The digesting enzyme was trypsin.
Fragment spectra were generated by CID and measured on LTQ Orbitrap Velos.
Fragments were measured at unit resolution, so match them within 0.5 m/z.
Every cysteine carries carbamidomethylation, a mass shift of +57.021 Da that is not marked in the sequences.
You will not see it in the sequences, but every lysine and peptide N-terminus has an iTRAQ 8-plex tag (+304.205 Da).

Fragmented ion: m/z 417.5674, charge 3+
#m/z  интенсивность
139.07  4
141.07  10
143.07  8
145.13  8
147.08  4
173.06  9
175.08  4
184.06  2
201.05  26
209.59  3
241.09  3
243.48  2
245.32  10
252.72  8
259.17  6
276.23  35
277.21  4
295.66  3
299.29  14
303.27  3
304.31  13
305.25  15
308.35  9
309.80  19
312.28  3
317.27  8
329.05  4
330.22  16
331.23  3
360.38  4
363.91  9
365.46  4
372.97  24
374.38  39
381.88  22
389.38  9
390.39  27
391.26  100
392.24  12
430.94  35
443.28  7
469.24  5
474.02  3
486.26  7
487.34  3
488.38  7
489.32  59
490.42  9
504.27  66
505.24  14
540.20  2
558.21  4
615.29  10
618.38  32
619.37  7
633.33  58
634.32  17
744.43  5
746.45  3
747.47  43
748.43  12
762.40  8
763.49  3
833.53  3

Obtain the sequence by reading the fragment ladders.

For precursor m/z 417.5674 and charge 3+: neutral mass 1249.680 Da.

Start at 19.018 (water plus a proton) and follow the y series from the C-terminus:
y1 175.08: +156.06 = R
y2 276.23: +101.15 = T
y3 391.26: +115.03 = D
y4 504.27: +113.01 = L/I
y5 633.33: +129.06 = E
y6 762.40: +129.07 = E
y7 833.53: +71.13 = A
Spacing between the final y ion and MH+: 417.16 = L/I with the terminal +304.21

b ions read from the N-terminal end; the starting point is a proton (1.007):
b2 489.32: +488.31 = possibly A + L/I, or P + S, after taking off the terminal +304.21 (order not shown)
b3 618.38: +129.06 = E
b4 747.47: +129.09 = E

The spectrum is assigned to LAEELDTR, calculated mass 1249.682 Da. The masses do not tell L from I, so that choice is not read from the ladders.

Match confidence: high
Peak identities: 175.08 = y1, 276.23 = y2, 391.26 = y3, 504.27 = y4, 252.72 = y4++, 633.33 = y5, 317.27 = y5++, 762.40 = y6, 381.88 = y6++, 833.53 = y7, 489.32 = b2, 245.32 = b2++, 618.38 = b3, 309.80 = b3++, 747.47 = b4, 374.38 = b4++, 430.94 = b5++, 488.38 = b6++, 259.17 = y2-NH3, 486.26 = y4-H2O, 615.29 = y5-H2O, 308.35 = y5-H2O++, 390.39 = a1, 392.24 = y3 iso1, 487.34 = y4-H2O iso1, 490.42 = b2 iso1, 505.24 = y4 iso1, 619.37 = b3 iso1, 634.32 = y5 iso1, 748.43 = b4 iso1, 763.49 = y6 iso1